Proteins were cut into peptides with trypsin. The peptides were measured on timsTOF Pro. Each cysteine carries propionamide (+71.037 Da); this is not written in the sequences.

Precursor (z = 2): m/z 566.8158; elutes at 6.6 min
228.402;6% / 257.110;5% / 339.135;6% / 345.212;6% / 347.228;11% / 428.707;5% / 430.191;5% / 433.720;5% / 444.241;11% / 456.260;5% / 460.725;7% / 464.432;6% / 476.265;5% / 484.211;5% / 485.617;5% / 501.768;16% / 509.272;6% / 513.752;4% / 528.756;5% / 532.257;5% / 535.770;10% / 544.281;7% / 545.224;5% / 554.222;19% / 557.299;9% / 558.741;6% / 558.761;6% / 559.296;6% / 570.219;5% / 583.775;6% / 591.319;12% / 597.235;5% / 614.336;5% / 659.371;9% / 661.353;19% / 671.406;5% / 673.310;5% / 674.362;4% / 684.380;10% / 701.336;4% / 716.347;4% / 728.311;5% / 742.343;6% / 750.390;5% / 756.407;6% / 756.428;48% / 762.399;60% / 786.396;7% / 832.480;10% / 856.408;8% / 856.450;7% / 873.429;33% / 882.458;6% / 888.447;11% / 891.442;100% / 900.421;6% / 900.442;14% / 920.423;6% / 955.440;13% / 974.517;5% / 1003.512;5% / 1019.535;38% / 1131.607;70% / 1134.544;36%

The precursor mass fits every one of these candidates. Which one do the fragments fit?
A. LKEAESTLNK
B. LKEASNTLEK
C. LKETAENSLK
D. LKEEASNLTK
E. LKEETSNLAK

Option C, LKETAENSLK. Match counts for b and y ions: 3 for A, 3 for B, 7 for C, 3 for D and 3 for E.

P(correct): 98%
Assigned peaks:
347.228 y3
661.353 y6
762.399 y7
891.442 y8
1019.535 y9
786.396 b7
873.429 b8
444.241 y4-NH3
856.408 b8-NH3
428.707 b8-NH3 2+